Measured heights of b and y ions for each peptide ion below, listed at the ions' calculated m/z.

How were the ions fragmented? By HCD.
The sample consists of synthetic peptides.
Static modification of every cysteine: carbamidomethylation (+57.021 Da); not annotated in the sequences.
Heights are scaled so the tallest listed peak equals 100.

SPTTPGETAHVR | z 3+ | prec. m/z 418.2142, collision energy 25
175.119 2 y1
185.092 15 b2
206.127 3 y3 2+
241.645 1 y4 2+
274.187 3 y2
286.140 2 b3
292.169 4 y5 2+
385.201 4 y7 2+
387.187 2 b4
411.246 7 y3
433.728 100 y8 2+
482.283 6 y4
484.251 19 y9 2+
534.775 4 y10 2+
539.762 2 b11 2+
583.331 7 y5
712.374 3 y6
769.395 9 y7
866.448 12 y8

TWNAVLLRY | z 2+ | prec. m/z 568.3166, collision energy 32
288.134 31 b2
338.182 4 y2
402.177 7 b3
451.266 7 y3
473.214 5 b4
564.350 24 y4
663.419 25 y5
734.456 29 y6
848.499 100 y7
1034.578 2 y8

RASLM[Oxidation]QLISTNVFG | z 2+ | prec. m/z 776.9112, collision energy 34
223.108 52 y2
408.723 84 b7 2+
428.262 8 b4
465.266 37 b8 2+
508.781 29 b9 2+
575.297 11 b5
665.861 53 b12 2+
703.356 63 b6
816.440 87 b7
929.524 100 b8
1016.556 24 b9
1117.603 16 b10
1231.646 62 b11
1330.715 22 b12

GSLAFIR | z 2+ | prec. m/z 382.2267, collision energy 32
145.061 7 b2
175.119 45 y1
258.145 5 b3
288.203 12 y2
329.182 1 b4
435.271 53 y3
506.309 100 y4
619.393 25 y5

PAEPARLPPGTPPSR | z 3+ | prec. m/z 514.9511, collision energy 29
169.097 26 b2
175.119 3 y1
228.632 7 y4 2+
298.140 20 b3
311.669 2 b6 2+
356.193 1 y7 2+
359.204 3 y3
368.211 6 b7 2+
404.719 8 y8 2+
416.737 8 b8 2+
456.257 12 y4
465.264 2 b9 2+
493.775 1 b10 2+
544.298 4 b11 2+
574.830 2 y11 2+
614.326 6 y6
622.331 1 b6
623.357 100 y12 2+
687.878 52 y13 2+
711.378 11 y7
723.397 55 y14 2+
735.415 5 b7
808.431 3 y8

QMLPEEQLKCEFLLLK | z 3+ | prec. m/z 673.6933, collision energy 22
147.113 1 y1
260.106 8 b2
260.197 1 y2
373.190 8 b3
525.804 2 y8 2+
646.376 4 y10 2+
710.897 4 y11 2+
775.418 5 y12 2+
823.945 100 y13 2+
880.487 27 y14 2+
922.507 2 y7
946.007 3 y15 2+

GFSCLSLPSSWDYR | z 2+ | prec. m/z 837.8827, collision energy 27
175.119 2 y1
205.097 4 b2
292.129 2 b3
338.182 11 y2
452.160 2 b4
453.209 2 y3
565.244 3 b5
639.289 3 y4
652.276 4 b6
726.321 2 y5
765.360 4 b7
813.353 3 y6
910.405 100 y7
1023.489 14 y8
1110.521 35 y9
1223.605 9 y10
1383.636 2 y11
1470.668 1 y12